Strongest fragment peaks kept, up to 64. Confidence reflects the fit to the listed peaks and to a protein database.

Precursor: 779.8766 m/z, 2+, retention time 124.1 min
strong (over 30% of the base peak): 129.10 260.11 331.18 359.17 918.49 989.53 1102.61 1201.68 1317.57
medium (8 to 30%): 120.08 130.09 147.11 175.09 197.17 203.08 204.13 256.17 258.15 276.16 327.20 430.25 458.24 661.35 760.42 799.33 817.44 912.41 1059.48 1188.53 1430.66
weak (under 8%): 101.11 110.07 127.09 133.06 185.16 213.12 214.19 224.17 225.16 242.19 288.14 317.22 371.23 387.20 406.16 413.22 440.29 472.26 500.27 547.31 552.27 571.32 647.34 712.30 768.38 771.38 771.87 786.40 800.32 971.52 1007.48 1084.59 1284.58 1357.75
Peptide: KIEEFLSC(cam)FEEK (high)
Modified residues: carbamidomethylation on C8
Molecular formula: C70H107N15O23S
Precursor mass error: +0.1 ppm
Bond coverage: 10 of 11
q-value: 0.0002
Measured neutral mass: 1557.739 Da
Interpreted peaks:
101.11 → a1
120.08 → imm F
129.10 → y1-H2O
130.09 → y1-NH3
147.11 → y1
214.19 → a2
224.17 → b2-H2O
225.16 → b2-NH3
242.19 → b2
258.15 → y2-H2O
276.16 → y2
371.23 → b3
406.16 → int EEF
500.27 → b4
552.27 → y4
647.34 → b5
712.30 → y5
760.42 → b6
799.33 → y6
912.41 → y7
1007.48 → b8
1059.48 → y8
1188.53 → y9
1317.57 → y10
1430.66 → y11
Probably mixed in: AMGVVIATGVNTEIGK/2 at m/z 780.43, with b2 203.08, y2 204.13, b3 260.11, y3 317.22, b4 359.17, b5 458.24, y5 547.31, b6 571.32, y6 661.35, y8 817.44, y9 918.49, y10 989.53, y11 1102.61, y12 1201.68

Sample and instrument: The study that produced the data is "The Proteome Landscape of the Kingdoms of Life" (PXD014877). Recorded for this sample: organism: Gallus gallus; fraction: high-pH fraction 7. The proteins had been digested by trypsin. Mass spectrometer: Q Exactive. Fragmentation method: HCD.